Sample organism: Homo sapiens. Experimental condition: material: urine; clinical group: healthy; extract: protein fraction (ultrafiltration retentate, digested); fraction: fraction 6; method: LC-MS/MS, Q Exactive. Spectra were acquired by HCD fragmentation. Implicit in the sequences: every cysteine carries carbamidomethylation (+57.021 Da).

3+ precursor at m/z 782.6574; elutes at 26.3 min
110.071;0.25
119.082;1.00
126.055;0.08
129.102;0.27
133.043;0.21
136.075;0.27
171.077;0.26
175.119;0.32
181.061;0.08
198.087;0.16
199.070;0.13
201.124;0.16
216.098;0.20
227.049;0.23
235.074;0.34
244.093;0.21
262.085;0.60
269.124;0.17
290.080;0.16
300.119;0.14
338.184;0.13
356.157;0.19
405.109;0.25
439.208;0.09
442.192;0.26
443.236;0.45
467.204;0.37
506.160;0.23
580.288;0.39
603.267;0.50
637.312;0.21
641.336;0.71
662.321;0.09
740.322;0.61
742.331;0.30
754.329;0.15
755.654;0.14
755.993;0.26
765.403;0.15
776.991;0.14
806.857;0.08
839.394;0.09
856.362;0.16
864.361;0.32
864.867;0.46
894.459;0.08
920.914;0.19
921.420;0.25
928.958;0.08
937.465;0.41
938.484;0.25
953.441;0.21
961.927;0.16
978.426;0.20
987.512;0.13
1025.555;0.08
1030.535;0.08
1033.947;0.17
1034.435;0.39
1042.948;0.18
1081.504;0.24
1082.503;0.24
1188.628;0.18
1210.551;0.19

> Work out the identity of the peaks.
{"110.071": "imm H", "133.043": "imm C(cam)", "175.119": "y1+", "262.085": "b2+", "269.124": "GPN internal", "405.109": "CQ[+0.9840]D internal", "443.236": "y4+", "506.160": "b4+", "603.267": "y5+", "662.321": "y11++", "740.322": "y6+", "742.331": "y12++", "776.991": "precursor-NH3+++", "806.857": "y13++", "839.394": "y7+", "864.361": "y14++", "864.867": "y14++ M+1", "920.914": "y15++", "921.420": "y15++ M+1", "953.441": "y8+", "978.426": "y16++", "1033.947": "y17-H2O++", "1034.435": "y17-NH3++", "1042.948": "y17++", "1081.504": "y9+", "1082.503": "y9+ M+1", "1210.551": "y10+"}

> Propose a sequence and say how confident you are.
- TCQ[+0.9840]DIDECLEQNVHCGPNR | 99%

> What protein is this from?
Hemicentin-1 (HMCN1, Q96RW7), residues 5469 to 5487.